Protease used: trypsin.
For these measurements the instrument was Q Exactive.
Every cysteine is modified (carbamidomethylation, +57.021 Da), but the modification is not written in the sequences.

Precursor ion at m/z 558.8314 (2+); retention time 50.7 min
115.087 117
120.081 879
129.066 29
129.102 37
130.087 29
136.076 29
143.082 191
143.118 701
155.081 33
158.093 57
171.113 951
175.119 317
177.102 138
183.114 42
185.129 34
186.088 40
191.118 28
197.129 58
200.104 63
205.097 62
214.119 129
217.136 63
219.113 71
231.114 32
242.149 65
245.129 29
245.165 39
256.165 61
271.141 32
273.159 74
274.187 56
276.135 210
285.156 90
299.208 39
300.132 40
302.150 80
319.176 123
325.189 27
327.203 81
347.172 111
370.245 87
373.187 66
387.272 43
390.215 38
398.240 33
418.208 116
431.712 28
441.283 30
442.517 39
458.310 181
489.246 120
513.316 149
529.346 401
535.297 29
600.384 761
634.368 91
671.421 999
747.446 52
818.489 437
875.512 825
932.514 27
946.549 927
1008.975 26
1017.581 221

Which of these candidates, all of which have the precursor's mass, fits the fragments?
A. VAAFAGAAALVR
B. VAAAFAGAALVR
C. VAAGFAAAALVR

Choice C (VAAGFAAAALVR).

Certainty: high
Fragment ions:
115.087  AA-CO internal
120.081  immonium F
129.066  AG internal
143.082  AA internal
143.118  a2+
158.093  y1-NH3+
171.113  b2+
175.119  y1+
177.102  GF-CO internal
185.129  AL internal
191.118  FA-CO internal
200.104  AAG internal
205.097  GF internal
214.119  AAA internal
219.113  FA internal
242.149  b3+
256.165  AAL internal
274.187  y2+
276.135  AGF internal
285.156  AAAA internal
327.203  AAAL internal
347.172  AAGF internal
370.245  y3-NH3+
387.272  y3+
441.283  y4-NH3+
458.310  y4+
529.346  y5+
600.384  y6+
671.421  y7+
818.489  y8+
875.512  y9+
946.549  y10+
1017.581  y11+